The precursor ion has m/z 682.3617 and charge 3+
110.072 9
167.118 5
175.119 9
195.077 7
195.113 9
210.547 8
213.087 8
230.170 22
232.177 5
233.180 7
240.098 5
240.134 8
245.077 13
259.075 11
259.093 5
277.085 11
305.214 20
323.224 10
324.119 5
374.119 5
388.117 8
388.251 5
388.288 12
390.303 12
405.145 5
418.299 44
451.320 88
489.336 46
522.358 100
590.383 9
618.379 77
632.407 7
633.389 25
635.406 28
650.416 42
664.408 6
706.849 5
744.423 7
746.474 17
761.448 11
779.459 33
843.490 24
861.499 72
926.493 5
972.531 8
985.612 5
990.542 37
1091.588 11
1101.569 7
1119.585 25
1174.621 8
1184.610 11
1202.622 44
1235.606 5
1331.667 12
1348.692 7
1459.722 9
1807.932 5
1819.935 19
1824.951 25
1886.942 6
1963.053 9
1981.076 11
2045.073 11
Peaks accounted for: 451.32 = y1, 522.36 = y2, 650.42 = y3, 779.46 = y4, 926.49 = y5, 746.47 = b4, 861.50 = b5, 990.54 = b6, 1119.59 = b7, 632.41 = y3-H2O, 633.39 = y3-NH3, 761.45 = y4-H2O, 1235.61 = y8-CH4SO, 167.12 = b2-H2O, 843.49 = b5-H2O, 972.53 = b6-H2O, 1101.57 = b7-H2O, 1202.62 = b8-CH4SO, 1331.67 = b9-CH4SO, 1459.72 = b10-CH4SO, 1091.59 = a7, 2045.07 = prec, 245.08 = int. DE, 259.08 = int. EM[Oxidation]-H2O, 259.09 = int. EE, 277.09 = int. EM[Oxidation], 374.12 = int. DEE, 405.15 = int. M[Oxidation]EQ, 305.21 = intact tag
ID: LAEK[TMTpro]DEEM[Oxidation]EQAK[TMTpro] 0.99
PTMs: a TMTpro tag on K4, oxidation on M8 and a TMTpro tag on K12 | Theoretical neutral mass: 2044.0644 Da | Backbone bonds with an ion: 8 of 11 | Neutral mass: 2044.063 Da

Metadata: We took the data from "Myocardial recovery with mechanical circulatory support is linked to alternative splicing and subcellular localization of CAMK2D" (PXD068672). Sample source (organism): Homo sapiens. Experimental condition: material: left ventricular myocardium. The proteins underwent trypsin digestion. Instrument of acquisition: Q Exactive HF-X. The peak lists were processed by MaxQuant, which moves fragments of known charge to their 1+ m/z.